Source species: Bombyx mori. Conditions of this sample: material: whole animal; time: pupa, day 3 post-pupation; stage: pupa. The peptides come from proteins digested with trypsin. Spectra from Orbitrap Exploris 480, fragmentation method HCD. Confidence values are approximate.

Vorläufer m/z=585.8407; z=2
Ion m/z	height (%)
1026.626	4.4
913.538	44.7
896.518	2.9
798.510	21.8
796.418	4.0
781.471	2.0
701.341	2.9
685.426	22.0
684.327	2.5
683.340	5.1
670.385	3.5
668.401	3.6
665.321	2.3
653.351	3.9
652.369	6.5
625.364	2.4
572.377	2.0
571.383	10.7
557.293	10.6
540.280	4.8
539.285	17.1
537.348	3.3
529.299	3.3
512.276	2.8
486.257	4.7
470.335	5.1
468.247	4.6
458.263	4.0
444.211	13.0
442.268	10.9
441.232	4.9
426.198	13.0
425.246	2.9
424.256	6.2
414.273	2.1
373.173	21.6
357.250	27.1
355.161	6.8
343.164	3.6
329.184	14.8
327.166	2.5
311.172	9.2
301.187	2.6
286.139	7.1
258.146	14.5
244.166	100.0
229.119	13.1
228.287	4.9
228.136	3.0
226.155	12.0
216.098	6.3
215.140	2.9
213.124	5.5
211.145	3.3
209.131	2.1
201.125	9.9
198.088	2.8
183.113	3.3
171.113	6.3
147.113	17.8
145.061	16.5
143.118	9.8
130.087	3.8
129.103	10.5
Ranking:
#1 SGLDLNTILPK - 99%
Modifications: none
Elemental formula: C52H91N13O17
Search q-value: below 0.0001
From protein: Antichymotrypsin-1 (Q03383)
Residues: 298-308
Neutral mass: 1169.667 Da
Residues whose order the peaks leave open: S1-G2
Ion assignments: 129.103: y1-H2O | 130.087: y1-NH3 | 143.118: int GL-CO | 145.061: b2 | 147.113: y1 | 171.113: int GL | 198.088: int NT-H2O | 201.125: int LD-CO | 211.145: int LP | 215.140: int TI | 216.098: int NT | 226.155: y2-H2O | 228.136: int LN | 229.119: int LD | 244.166: y2 | 258.146: b3 | 286.139: int GLD | 311.172: int LNT-H2O | 329.184: int LNT | 343.164: int DLN | 355.161: b4-H2O | 357.250: y3 | 373.173: b4 | 442.268: int LNTI | 444.211: int DLNT | 458.263: a5 | 468.247: b5-H2O | 470.335: y4 | 486.257: b5 | 571.383: y5 | 668.401: y6-NH3 | 683.340: b7-H2O | 684.327: b7-NH3 | 685.426: y6 | 701.341: b7 | 796.418: b8-H2O | 798.510: y7 | 896.518: y8-NH3 | 913.538: y8 | 1026.626: y9